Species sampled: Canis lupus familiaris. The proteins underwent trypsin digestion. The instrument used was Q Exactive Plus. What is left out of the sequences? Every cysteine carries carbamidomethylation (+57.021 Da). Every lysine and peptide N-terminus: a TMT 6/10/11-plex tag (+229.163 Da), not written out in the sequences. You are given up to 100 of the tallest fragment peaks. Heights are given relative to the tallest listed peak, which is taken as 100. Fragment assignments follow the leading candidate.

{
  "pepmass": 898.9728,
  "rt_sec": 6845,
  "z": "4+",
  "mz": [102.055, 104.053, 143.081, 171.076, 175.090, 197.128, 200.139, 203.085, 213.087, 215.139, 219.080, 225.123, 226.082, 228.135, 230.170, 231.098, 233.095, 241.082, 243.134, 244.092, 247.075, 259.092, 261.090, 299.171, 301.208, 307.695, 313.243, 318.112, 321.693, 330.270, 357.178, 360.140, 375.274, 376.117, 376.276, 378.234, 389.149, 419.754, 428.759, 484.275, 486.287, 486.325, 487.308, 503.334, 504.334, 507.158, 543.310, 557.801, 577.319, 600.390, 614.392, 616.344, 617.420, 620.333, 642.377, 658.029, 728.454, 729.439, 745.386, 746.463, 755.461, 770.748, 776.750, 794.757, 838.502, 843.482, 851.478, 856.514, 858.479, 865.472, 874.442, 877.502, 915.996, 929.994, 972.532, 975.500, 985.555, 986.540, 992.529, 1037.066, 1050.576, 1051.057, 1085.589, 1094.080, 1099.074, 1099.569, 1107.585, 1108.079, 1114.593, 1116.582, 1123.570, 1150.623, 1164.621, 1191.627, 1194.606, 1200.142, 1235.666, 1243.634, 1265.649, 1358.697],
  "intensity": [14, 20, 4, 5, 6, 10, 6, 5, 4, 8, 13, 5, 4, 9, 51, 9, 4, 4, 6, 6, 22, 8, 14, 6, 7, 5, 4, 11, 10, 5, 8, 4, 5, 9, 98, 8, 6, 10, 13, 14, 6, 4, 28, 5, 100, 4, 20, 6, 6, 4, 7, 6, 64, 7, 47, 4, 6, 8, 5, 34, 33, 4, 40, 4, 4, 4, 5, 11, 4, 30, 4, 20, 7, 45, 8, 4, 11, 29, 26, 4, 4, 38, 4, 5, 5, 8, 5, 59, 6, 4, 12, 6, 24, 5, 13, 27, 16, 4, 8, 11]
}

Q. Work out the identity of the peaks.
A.
102.055,immonium E
104.053,immonium M
143.081,AA internal
175.090,AM-CO internal
197.128,LT-H2O internal
200.139,NL-CO internal
203.085,AM internal
213.087,TE-H2O internal
215.139,LT internal
219.080,MD-CO internal
225.123,EL-H2O internal
226.082,EN-H2O internal
228.135,NL internal
230.170,tag ion
231.098,TE internal
233.095,ME-CO internal
241.082,EE-H2O internal
243.134,EL internal
244.092,EN internal
247.075,MD internal
259.092,EE internal
261.090,ME internal
299.171,NLA internal
301.208,b1
318.112,AMD internal
357.178,LEN internal
360.140,TEE internal
376.117,DME internal
376.276,y1
389.149,AAMD internal
486.287,b3
486.325,y2-H2O
487.308,y2-NH3
504.334,y2
507.158,MDME internal
543.310,b4
600.390,y3-NH3
617.420,y3
642.377,b5
728.454,y4-H2O
729.439,y4-NH3
746.463,y4
755.461,b6
838.502,b7-H2O
856.514,b7
865.472,b12++
877.502,y5
929.994,b13++
975.500,y6-NH3
985.555,b8
986.540,b14++
992.529,y6
1051.057,b15++
1099.074,b16-H2O++
1099.569,b16-NH3++
1108.079,b16++
1114.593,b9
1123.570,y7
1164.621,b17++
1191.627,b18-NH3++
1194.606,y8
1200.142,b18++
1235.666,b19++
1243.634,b10
1265.649,y9
1358.697,b21++

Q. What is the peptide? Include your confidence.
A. AGQGVLTEEEEKELENLAAMDMELQK
Probability: 0.99

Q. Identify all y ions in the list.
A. y1, y2, y3, y4, y5, y6, y7, y8 and y9.

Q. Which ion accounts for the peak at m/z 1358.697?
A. At m/z 1358.697 the ion is b21++, which denotes the first 21 residues (AGQGVLTEEEEKELENLAAMD), charge 2+.

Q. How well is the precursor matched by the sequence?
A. We calculate m/z 898.9728, so the error is 0.0 ppm.